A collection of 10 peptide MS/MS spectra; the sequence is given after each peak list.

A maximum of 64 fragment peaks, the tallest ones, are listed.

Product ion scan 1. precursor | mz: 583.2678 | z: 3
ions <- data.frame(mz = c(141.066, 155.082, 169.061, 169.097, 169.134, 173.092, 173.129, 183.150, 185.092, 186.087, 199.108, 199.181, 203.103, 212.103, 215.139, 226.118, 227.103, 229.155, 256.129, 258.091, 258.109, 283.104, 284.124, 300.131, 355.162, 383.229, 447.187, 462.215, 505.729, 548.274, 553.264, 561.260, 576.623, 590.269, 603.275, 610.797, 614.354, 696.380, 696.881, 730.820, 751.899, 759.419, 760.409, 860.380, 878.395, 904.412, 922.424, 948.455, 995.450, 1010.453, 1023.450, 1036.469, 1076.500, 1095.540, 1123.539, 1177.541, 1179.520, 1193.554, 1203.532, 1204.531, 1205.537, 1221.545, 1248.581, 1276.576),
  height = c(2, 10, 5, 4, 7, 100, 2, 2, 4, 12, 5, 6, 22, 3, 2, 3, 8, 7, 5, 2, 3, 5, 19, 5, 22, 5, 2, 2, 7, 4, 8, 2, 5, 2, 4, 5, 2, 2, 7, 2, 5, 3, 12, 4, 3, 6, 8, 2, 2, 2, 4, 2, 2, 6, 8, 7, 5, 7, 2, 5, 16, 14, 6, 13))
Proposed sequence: ANNPC[Carbamidomethyl]FRYPTPGEAPG (high, 90%)
PTMs: carbamidomethylation on C5; Share of listed intensity explained: 51%
Explained peaks: y_2 = 173.092, y_4-H2O = 355.162, internal PGE = 284.124, b_10 = 1221.545, b_2 = 186.087, y_2-H2O = 155.082, internal PTPGEA = 553.264, a_10 = 1193.554, internal TPG = 256.129, b_2-NH3 = 169.061, b_3-NH3 = 283.104, b_3 = 300.131, b_10-NH3 = 1204.531, b_7 = 860.380, b_8 = 1023.450, internal GEA = 258.109, y_3-H2O = 226.118, internal PC[Carbamidomethyl]FR = 561.260, b_10-H2O = 1203.532, a_8 = 995.450

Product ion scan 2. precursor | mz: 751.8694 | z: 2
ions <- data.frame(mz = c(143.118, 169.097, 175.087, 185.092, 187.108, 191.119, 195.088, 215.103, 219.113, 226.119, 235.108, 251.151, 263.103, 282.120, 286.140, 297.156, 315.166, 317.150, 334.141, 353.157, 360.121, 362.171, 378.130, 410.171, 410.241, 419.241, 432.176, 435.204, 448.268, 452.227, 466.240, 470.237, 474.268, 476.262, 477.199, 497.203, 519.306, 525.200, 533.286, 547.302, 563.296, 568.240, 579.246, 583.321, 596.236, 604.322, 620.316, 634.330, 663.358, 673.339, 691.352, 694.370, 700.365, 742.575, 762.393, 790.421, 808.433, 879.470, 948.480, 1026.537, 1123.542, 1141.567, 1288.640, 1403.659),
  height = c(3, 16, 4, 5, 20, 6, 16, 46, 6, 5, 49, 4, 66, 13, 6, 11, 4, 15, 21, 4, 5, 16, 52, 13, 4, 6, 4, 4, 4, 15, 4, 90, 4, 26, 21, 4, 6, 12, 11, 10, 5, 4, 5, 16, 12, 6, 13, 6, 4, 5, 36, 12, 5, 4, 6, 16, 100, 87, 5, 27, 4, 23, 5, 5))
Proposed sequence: VDFDFAGPAIHGSAV (very high, 99%)
PTMs: none; Share of listed intensity explained: 79%
Explained peaks: y_9 = 808.433, y_5 = 470.237, y_10 = 879.470, internal DF = 263.103, internal DFD = 378.130, internal DF-CO = 235.108, b_2 = 215.103, y_11 = 1026.537, internal PAIHG = 476.262, y_12 = 1141.567, b_4 = 477.199, internal DFA = 334.141, a_2 = 187.108, internal PA = 169.097, internal HG = 195.088, y_9-H2O = 790.421, b_3 = 362.171, y_6 = 583.321, y_5-H2O = 452.227, internal FDF = 410.171, internal HGS = 282.120, internal DFDF = 525.200, internal AGPA = 297.156, internal FA = 219.113, internal FA-CO = 191.119, internal PAIH = 419.241, y_14 = 1403.659, internal PAIHGS = 563.296, internal AGP = 226.119, y_13 = 1288.640, internal IH = 251.151, internal HGSA = 353.157, y_4-H2O = 315.166

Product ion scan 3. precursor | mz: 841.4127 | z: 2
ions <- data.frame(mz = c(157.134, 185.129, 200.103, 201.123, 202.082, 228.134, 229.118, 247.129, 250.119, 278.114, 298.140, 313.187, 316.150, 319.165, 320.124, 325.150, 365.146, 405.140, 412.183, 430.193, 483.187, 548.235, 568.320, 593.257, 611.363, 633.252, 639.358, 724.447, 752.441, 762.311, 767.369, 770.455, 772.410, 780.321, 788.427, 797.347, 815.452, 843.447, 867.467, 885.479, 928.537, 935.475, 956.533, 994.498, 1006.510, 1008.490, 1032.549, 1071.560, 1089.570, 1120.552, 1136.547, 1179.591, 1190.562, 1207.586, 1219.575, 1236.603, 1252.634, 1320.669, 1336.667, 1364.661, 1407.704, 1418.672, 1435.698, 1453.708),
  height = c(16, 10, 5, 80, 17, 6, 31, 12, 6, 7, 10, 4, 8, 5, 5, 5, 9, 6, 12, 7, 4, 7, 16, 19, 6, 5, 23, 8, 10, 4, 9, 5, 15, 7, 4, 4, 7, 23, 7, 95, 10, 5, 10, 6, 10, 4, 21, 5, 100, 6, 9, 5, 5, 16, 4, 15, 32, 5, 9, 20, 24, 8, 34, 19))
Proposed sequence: DISNYGFPRSVQAID (very high, 99%)
PTMs: none; Share of listed intensity explained: 77%
Explained peaks: y_10 = 1089.570, y_8 = 885.479, a_2 = 201.123, b_13 = 1435.698, y_11 = 1252.634, b_2 = 229.118, a_13 = 1407.704, internal PRSVQA = 639.358, y_9 = 1032.549, b_12 = 1364.661, y_13 = 1453.708, b_5 = 593.257, internal SN = 202.082, internal PRSVQ = 568.320, internal AI-CO = 157.134, b_11 = 1236.603, y_2 = 247.129, b_4-H2O = 412.183, b_3-H2O = 298.140, internal AI = 185.129, internal SNY = 365.146, a_12 = 1336.667, b_13-NH3 = 1418.672, b_3 = 316.150, b_4 = 430.193, y_8-H2O = 867.467, b_7-NH3 = 780.321, internal NY = 278.114, internal NY-CO = 250.119, internal VQ = 228.134, b_6-NH3 = 633.252, y_10-H2O = 1071.560, internal QA = 200.103, internal QAI = 313.187, b_11-NH3 = 1219.575, b_7 = 797.347, y_7 = 788.427

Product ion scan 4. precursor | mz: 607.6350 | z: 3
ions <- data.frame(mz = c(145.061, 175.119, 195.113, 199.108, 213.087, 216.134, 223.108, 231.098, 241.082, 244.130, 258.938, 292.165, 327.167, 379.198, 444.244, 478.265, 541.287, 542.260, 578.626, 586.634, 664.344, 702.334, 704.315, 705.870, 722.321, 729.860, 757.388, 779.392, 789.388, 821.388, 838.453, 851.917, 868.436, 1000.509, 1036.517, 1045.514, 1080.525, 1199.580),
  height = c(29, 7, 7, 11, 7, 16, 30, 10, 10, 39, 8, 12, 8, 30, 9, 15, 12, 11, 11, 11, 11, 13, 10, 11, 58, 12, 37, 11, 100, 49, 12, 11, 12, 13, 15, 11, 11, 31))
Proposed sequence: SGVSYKYSKVSKEEET (high, 90%)
PTMs: none; Share of listed intensity explained: 67%
Explained peaks: y_13²⁺ = 789.388, y_6 = 722.321, y_7 = 821.388, b_3 = 244.130, y_10 = 1199.580, internal SYK = 379.198, b_2 = 145.061, a_3 = 216.134, internal VSYK = 478.265, y_9 = 1036.517, b_9 = 1000.509, b_10-H2O²⁺ = 541.287, internal YK = 292.165, internal SYKY = 542.260, y_15³⁺ = 578.626, y_11²⁺ = 664.344, y_2-H2O = 231.098, y_6-H2O = 704.315, internal VSKE = 444.244

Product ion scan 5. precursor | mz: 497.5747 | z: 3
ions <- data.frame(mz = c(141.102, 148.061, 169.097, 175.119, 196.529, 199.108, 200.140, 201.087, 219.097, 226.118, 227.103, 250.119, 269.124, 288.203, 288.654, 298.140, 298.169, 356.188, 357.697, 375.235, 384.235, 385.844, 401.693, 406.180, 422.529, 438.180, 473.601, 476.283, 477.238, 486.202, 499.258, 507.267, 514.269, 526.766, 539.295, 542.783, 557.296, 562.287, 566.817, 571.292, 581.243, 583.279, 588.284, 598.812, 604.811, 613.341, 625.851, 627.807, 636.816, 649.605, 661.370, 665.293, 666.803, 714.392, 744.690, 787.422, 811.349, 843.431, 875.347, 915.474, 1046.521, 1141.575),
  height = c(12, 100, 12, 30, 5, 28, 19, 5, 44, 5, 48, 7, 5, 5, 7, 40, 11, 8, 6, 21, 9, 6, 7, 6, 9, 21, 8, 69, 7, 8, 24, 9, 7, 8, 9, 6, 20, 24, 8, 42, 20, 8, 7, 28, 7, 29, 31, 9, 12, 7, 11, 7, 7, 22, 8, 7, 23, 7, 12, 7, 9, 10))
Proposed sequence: NLRKM[Oxidation]GAPEAGMAE (very high, 99%)
PTMs: oxidation on M5; Share of listed intensity explained: 35%
Explained peaks: y_1 = 148.061, y_2 = 219.097, b_11²⁺ = 571.292, internal APE = 298.140, b_11-H2O²⁺ = 562.287, a_2 = 200.140, b_12²⁺ = 636.816, b_11 = 1141.575, b_3 = 384.235, b_9²⁺ = 507.267, b_12-H2O²⁺ = 627.807, internal PEAGM = 486.202, b_7 = 787.422, b_10²⁺ = 542.783, y_2-H2O = 201.087, internal GAP = 226.118

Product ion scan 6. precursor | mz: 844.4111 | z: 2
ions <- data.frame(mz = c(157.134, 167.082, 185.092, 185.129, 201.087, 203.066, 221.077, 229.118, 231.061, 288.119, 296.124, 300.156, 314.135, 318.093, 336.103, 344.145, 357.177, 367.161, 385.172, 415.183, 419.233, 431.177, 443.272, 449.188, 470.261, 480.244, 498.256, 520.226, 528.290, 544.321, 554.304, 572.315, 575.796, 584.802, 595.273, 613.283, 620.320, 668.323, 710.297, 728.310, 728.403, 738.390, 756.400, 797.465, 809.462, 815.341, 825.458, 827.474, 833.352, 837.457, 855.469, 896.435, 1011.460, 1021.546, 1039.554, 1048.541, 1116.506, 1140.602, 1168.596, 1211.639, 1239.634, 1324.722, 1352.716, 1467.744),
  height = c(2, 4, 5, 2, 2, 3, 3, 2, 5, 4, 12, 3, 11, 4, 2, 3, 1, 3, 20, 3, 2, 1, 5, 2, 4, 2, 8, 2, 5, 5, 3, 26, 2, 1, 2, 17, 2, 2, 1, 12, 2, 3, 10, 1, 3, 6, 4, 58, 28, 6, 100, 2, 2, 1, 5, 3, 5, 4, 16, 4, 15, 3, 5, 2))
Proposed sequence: RSQVTPSVPSEALDDS (very high, 99%)
PTMs: none; Share of listed intensity explained: 89%
Explained peaks: b_8 = 855.469, a_8 = 827.474, y_8 = 833.352, b_5 = 572.315, internal PSEA = 385.172, internal PSEALD = 613.283, b_11 = 1168.596, b_12 = 1239.634, internal PSE-H2O = 296.124, internal PSE = 314.135, b_7 = 756.400, internal PSEAL = 498.256, y_8-H2O = 815.341, b_8-H2O = 837.457, internal PS = 185.092, b_13 = 1352.716, internal DD = 231.061, b_10 = 1039.554, a_5 = 544.321, y_11 = 1116.506, a_11 = 1140.602, internal SEA = 288.119, a_12 = 1211.639, internal PS-H2O = 167.082, y_3-H2O = 318.093, internal LDD = 344.145, b_5-H2O = 554.304, b_7-H2O = 738.390, y_2 = 221.077, a_13 = 1324.722, y_2-H2O = 203.066, internal ALDD = 415.183, internal ALD = 300.156, y_4 = 449.188, b_14 = 1467.744, b_12²⁺ = 620.320, b_8-H2O²⁺ = 419.233, internal AL = 185.129, internal AL-CO = 157.134, y_3 = 336.103, internal LD = 229.118, b_11-H2O²⁺ = 575.796, a_7 = 728.403, y_5 = 520.226, internal EA = 201.087, y_4-H2O = 431.177, b_10-H2O = 1021.546, b_11²⁺ = 584.802

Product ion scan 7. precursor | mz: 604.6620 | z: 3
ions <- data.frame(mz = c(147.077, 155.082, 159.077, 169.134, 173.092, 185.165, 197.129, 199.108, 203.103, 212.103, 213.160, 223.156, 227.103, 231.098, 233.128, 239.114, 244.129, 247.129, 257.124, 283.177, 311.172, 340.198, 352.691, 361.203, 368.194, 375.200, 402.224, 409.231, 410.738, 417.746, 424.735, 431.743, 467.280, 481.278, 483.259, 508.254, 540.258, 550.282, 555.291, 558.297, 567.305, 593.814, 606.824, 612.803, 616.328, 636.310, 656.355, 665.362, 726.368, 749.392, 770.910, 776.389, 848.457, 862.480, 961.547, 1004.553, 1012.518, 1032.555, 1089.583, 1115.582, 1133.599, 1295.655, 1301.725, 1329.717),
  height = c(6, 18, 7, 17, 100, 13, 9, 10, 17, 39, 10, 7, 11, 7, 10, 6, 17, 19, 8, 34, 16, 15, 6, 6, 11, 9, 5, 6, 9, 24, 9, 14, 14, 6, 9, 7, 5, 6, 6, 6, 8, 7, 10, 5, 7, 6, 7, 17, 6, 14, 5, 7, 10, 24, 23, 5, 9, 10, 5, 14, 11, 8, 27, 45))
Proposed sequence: EAKERASFITPVPGGVGP (high, 90%)
PTMs: none; Share of listed intensity explained: 42%
Explained peaks: y_2 = 173.092, b_12 = 1329.717, internal PGG = 212.103, a_12 = 1301.725, y_2-H2O = 155.082, b_12²⁺ = 665.362, b_3-H2O = 311.172, b_10-H2O = 1115.582, b_10 = 1133.599, internal PGGVG = 368.194, b_11-H2O²⁺ = 606.824, b_9 = 1032.555, y_6 = 483.259, b_10²⁺ = 567.305, b_12-H2O²⁺ = 656.355, b_10-H2O²⁺ = 558.297, b_15²⁺ = 770.910, a_9 = 1004.553

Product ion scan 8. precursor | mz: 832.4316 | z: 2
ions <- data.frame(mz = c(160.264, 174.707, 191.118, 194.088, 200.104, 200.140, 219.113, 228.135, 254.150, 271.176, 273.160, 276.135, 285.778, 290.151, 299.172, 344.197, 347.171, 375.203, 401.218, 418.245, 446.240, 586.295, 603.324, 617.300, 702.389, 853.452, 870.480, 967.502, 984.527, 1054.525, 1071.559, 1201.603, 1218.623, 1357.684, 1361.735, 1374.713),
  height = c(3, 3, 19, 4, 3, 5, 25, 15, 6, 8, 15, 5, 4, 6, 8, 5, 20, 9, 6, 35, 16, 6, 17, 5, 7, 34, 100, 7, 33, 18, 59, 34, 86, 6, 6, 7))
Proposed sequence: FAAGVFSNPAVRTAAAN (very high, 99%)
PTMs: none; Share of listed intensity explained: 88%
Explained peaks: y_9 = 870.480, y_12 = 1218.623, y_11 = 1071.559, a_5 = 418.245, y_12-NH3 = 1201.603, y_9-NH3 = 853.452, y_10 = 984.527, b_2 = 219.113, b_4 = 347.171, a_2 = 191.118, y_11-NH3 = 1054.525, y_6 = 603.324, b_5 = 446.240, internal AGV = 228.135, internal AGVF = 375.203, internal AAGV = 299.172, y_14 = 1374.713, y_7 = 702.389, y_10-NH3 = 967.502, y_14-NH3 = 1357.684, b_3 = 290.151, y_6-NH3 = 586.295, internal AAG = 200.104

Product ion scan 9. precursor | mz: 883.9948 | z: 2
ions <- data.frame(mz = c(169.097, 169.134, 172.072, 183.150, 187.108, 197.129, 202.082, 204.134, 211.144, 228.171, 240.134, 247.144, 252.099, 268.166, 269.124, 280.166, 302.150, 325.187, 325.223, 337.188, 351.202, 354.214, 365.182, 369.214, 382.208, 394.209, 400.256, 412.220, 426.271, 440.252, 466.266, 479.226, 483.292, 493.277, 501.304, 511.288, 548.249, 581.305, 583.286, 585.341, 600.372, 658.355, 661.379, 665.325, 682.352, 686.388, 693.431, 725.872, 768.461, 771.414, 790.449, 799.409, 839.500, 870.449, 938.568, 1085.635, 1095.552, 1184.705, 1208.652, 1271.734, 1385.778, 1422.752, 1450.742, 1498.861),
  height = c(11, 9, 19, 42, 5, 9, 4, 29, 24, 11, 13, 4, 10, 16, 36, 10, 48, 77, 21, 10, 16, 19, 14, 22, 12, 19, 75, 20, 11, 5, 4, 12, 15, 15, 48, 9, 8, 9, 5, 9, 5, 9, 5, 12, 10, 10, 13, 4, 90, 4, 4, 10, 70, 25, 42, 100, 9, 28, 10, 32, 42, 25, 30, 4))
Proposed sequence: GNPLNSVFVAPAVTPVKG (very high, 99%)
PTMs: none; Share of listed intensity explained: 78%
Explained peaks: y_11 = 1085.635, y_8 = 768.461, internal NPL = 325.187, y_4 = 400.256, y_9 = 839.500, y_5 = 501.304, y_14 = 1385.778, internal PL-CO = 183.150, y_10 = 938.568, b_3 = 269.124, y_13 = 1271.734, y_2 = 204.134, y_12 = 1184.705, internal PL = 211.144, internal PAVT = 369.214, internal PVK = 325.223, internal PLNS = 412.220, a_4 = 354.214, b_2 = 172.072, internal VAP = 268.166, y_5-H2O = 483.292, b_4-NH3 = 365.182, internal APA = 240.134, b_5-NH3 = 479.226, b_7-NH3 = 665.325, b_4 = 382.208, internal AP = 169.097, internal TPVK = 426.271, internal VK = 228.171, b_7 = 682.352, b_3-NH3 = 252.099, internal PV = 197.129, internal PLNSV = 511.288, internal PLNSVF = 658.355, internal PV-CO = 169.134, y_2-NH3 = 187.108, y_6 = 600.372, b_6 = 583.286, internal PAVTP = 466.266, y_15 = 1498.861, internal VF = 247.144, internal NS = 202.082

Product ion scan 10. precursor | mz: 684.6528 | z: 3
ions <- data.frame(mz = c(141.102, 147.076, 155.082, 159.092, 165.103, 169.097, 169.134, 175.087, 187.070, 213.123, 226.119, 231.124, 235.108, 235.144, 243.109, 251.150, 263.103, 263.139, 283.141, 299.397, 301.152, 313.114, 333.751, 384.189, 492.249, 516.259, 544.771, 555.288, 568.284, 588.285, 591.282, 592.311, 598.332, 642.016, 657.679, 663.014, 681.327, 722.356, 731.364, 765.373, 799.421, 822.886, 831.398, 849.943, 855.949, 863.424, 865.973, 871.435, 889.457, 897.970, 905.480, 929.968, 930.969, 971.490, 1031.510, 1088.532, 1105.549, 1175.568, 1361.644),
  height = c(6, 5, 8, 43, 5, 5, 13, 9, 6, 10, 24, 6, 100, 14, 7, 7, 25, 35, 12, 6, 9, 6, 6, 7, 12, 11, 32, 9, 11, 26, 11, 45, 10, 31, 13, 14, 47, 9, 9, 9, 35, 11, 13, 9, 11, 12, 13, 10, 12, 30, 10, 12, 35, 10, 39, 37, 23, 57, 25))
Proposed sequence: DFQNSVWSGPAGRESKEAS (high, 90%)
PTMs: none; Share of listed intensity explained: 52%
Explained peaks: a_2 = 235.108, y_12 = 1175.568, y_13²⁺ = 681.327, W immonium = 159.092, y_10 = 1031.510, y_11 = 1088.532, y_11²⁺ = 544.771, y_12²⁺ = 588.285, y_13 = 1361.644, b_2 = 263.103, internal GPA = 226.119, y_16²⁺ = 831.398, internal GPAG = 283.141, y_8 = 863.424, y_10²⁺ = 516.259, y_16-NH3²⁺ = 822.886, y_15-H2O²⁺ = 765.373, internal NSV = 301.152, y_14-NH3²⁺ = 722.356, internal GP = 155.082, internal QN = 243.109, internal PA-CO = 141.102, internal PA = 169.097

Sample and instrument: The study identifies MHC class II peptides from Francisella tularensis presented by mouse bone marrow-derived dendritic cells infected with the LVS strain or its dsbA deletion mutant, with lipopolysaccharide-stimulated uninfected cells as controls. It also compares the proteomes of in vitro cultured LVS and LVS dsbA mutant bacteria by label-free quantitation. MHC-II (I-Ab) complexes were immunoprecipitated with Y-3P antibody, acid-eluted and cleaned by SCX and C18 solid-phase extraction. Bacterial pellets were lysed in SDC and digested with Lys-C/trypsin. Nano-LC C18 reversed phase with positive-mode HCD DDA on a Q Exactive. Protease digestion: not performed. Data acquired on Q Exactive.